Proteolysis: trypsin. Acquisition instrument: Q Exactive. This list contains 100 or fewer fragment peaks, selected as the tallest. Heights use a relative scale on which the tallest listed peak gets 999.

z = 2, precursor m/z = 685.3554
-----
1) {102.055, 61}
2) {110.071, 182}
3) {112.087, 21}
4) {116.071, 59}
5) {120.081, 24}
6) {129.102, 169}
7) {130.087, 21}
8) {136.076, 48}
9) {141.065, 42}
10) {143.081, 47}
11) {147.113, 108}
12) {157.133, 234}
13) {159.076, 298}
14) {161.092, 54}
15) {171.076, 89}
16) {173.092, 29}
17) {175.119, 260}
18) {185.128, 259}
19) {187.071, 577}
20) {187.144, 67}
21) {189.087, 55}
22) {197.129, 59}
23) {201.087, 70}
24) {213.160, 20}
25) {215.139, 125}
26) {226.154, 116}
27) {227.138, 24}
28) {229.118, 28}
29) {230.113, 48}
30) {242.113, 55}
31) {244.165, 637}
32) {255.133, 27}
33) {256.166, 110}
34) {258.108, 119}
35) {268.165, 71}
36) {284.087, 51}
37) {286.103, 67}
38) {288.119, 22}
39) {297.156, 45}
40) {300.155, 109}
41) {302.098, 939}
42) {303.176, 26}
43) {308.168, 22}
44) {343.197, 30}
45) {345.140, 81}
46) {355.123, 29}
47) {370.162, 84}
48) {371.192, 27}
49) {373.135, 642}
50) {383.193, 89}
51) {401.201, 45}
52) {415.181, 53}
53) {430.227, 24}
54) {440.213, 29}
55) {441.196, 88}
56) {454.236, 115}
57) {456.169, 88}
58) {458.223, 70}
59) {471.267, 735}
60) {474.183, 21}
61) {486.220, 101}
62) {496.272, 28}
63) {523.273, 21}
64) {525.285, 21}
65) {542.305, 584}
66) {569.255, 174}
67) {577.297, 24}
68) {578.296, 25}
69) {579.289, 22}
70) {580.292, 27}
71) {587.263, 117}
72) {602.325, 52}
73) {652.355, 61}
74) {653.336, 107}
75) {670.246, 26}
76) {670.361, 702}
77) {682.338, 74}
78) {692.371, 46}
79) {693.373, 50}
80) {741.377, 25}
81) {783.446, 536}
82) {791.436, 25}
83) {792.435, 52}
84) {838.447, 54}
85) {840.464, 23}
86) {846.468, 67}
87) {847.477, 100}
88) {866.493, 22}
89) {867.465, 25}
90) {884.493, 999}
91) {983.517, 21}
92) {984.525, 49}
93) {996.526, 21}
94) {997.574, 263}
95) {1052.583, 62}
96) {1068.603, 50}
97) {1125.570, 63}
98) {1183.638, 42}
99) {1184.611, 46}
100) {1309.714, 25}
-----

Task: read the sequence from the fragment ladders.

The precursor ion (m/z 685.3554, charge 2+) has a neutral mass of 1368.696 Da.

y series | from C-terminus | start H2O + H+ (19.018):
y1 175.119: +156.101 = R
y2 303.176: +128.057 = Q
y4 471.267: +168.091 = a gap that fits A + P (order open)
y5 542.305: +71.038 = A
y6 670.361: +128.056 = Q
y7 783.446: +113.085 = L/I
y8 884.493: +101.047 = T
y9 997.574: +113.081 = L/I
y 1183.638: +186.064 = a gap that fits W, or A + D, or E + G (order open)
The last y ion falls 186.07 short of MH+, which corresponds to a gap that fits W, or A + D, or E + G (order open)

b-ion ladder, read starting at the N-terminus, from a single proton (1.007):
b 187.071: +186.064 = a gap that fits W, or A + D, or E + G (order open)
b 302.098: +115.027 = D
b 373.135: +71.037 = A
b 486.220: +113.085 = L/I
b 587.263: +101.043 = T

The steps fix <186.064>DALTLQA<168.091>QR, where a mass stands for residues that they leave open. I and L are not distinguished.

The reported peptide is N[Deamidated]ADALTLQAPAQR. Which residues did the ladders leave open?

Gap 186.064 -> N[Deamidated]A (186.064)
Gap 168.091 -> PA (168.090)
The peptide's calculated mass is 1368.700 Da.

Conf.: 99%
Peak labels:
884.493: y8+
302.098: b3+
471.267: y4+
670.361: y6+
373.135: b4+
542.305: y5+
187.071: b2+
783.446: y7+
159.076: a2+
997.574: y9+
175.119: y1+
185.128: internal-AL
157.133: internal-AL-CO
569.255: b6-H2O+
215.139: internal-LT
258.108: internal-ADA
587.263: b6+
454.236: y4-NH3+
300.155: internal-DAL
653.336: y6-NH3+
486.220: b5+
345.140: a4+
682.338: b7-H2O+
458.223: a5+
187.144: internal-LT-CO
197.129: internal-LT-H2O
284.087: b3-H2O+
297.156: internal-QAP
401.201: internal-DALT
1183.638: y11+
343.197: internal-TLQ
355.123: b4-H2O+
371.192: internal-ADAL
303.176: y2+
867.465: y8-NH3+
112.087: Imm-R-NH3